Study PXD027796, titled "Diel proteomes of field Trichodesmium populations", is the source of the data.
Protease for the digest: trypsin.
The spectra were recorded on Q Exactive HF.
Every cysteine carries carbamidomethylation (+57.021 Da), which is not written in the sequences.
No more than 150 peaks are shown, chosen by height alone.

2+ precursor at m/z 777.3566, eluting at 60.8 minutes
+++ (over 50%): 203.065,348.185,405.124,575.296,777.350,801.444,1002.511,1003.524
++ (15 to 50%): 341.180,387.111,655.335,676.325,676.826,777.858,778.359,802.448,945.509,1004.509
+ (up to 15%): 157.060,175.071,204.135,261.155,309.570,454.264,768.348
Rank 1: SDSDFGGSPDKISGGK (very strong, 99%)
PTMs: none | Calculated monoisotopic mass: 1552.7005 Da | Error: -1.2 ppm | Explained intensity: 86% | Bonds covered: 8 of 15 | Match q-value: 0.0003 | Measured neutral mass: 1552.699 Da | Order not fixed by the main ion series: S1-D2, S3-D4, G7-S8, P9-I12, G15-K16
What each peak is: 175.071 -> a2, 203.065 -> b2, 204.135 -> y2, 261.155 -> y3, 341.180 -> internal PDK, 348.185 -> y4, 387.111 -> b4-H2O, 405.124 -> b4, 454.264 -> internal PDKI, 575.296 -> y12++, 676.325 -> y14++, 676.826 -> y14++ isotope, 768.348 -> precursor-H2O++, 777.350 -> precursor++, 777.858 -> precursor++ isotope, 778.359 -> precursor++ 2nd isotope, 801.444 -> y8, 802.448 -> y8 isotope, 945.509 -> y10, 1002.511 -> y11